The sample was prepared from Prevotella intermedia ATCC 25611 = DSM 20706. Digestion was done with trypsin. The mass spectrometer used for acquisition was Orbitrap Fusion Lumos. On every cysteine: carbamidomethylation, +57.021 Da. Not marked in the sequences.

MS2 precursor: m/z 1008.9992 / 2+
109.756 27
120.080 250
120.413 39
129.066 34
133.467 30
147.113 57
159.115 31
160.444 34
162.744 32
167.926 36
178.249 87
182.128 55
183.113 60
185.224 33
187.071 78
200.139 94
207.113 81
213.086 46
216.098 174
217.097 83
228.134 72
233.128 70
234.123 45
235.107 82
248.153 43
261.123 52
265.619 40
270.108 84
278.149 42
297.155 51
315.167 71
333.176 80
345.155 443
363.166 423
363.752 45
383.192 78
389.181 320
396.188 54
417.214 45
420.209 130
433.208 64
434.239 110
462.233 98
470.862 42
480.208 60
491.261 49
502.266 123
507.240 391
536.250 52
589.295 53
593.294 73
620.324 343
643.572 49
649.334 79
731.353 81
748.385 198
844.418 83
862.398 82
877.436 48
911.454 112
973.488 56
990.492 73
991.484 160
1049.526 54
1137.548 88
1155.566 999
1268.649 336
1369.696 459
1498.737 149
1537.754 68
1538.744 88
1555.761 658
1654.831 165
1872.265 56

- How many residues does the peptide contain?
  It has 18 residues.

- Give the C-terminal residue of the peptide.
  Lysine [K].

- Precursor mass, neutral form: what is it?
  (m/z − 1.00728) × 2 = 2015.984 Da.

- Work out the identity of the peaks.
  1155.57	y10
1555.76	y14
1369.70	y12
345.16	b3-H2O
363.17	b3
507.24	y5
620.32	y6
1268.65	y11
389.18	int PYQ
120.08	imm. F
748.39	y7
216.10	int SQ
1654.83	y15
991.48	b9-H2O
1498.74	y13
420.21	y4
502.27	int PYQL
911.45	y8
434.24	a4
462.23	b4
200.14	int QV-CO
1538.74	y14-NH3
1137.55	y10-H2O
844.42	b8-H2O
217.10	b2-H2O
235.11	b2
207.11	a2
731.35	y7-NH3
333.18	y3
187.07	int GE
990.49	y9-H2O
228.13	int QV
315.17	y3-H2O
233.13	int PY-CO
1537.75	y14-H2O
147.11	y1
589.30	int PYQLS
536.25	int FPYQ
261.12	int PY

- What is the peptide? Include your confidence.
  FSQVGETLFPYQLSSGEK (99%)

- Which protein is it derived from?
  Putative ABC transporter ATP-binding protein (PIOMA14_I_1496, A0A0S3UKI3), residues 190 to 207; it is shared, with other genes numbering 5.

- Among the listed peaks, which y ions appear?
  y1, y3, y4, y5, y6, y7, y8, y10, y11, y12, y13, y14 and y15.

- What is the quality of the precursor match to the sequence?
  The theoretical m/z is 1008.9993, which gives an error of -0.1 ppm.